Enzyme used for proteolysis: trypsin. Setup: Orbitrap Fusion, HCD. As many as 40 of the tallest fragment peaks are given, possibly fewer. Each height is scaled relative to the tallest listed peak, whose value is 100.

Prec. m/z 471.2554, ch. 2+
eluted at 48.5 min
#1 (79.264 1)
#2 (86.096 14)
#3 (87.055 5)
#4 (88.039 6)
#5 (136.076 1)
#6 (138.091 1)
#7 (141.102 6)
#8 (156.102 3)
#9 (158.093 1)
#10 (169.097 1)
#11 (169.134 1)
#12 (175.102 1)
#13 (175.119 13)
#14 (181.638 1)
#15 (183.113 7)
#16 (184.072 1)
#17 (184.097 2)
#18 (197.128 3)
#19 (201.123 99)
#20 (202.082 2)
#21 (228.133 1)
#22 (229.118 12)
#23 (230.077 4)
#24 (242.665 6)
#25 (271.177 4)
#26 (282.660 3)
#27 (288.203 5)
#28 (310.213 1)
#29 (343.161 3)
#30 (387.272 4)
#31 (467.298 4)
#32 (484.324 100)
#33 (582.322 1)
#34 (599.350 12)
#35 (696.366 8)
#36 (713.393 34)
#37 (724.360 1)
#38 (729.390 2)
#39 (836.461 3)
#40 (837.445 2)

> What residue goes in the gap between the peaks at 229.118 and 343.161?
For a gap of 114.043, the match is asparagine (N), with residue mass 114.043.

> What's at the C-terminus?
That is arginine (R).

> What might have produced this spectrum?
DLNDPLVR
Estimated confidence: 95%

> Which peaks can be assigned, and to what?
86.096 [imm(L/I)]; 87.055 [imm(N)]; 88.039 [a1]; 158.093 [y1-NH3]; 175.119 [y1]; 201.123 [a2]; 202.082 [int(ND-CO)]; 228.133 [int(LN)]; 229.118 [b2]; 230.077 [int(ND)]; 242.665 [y4^2]; 310.213 [int(PLV)]; 343.161 [b3]; 387.272 [y3]; 467.298 [y4-NH3]; 484.324 [y4]; 582.322 [y5-NH3]; 599.350 [y5]; 696.366 [y6-NH3]; 713.393 [y6]

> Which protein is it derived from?
Carbon catabolite repressor protein 4 homolog 4 (CCR4-4, A8MS41), residues 229 to 236 (shared; other genes: 5).

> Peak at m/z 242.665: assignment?
What appears at m/z 242.665 is y4^2, namely the last 4 residues (PLVR), charge 2+.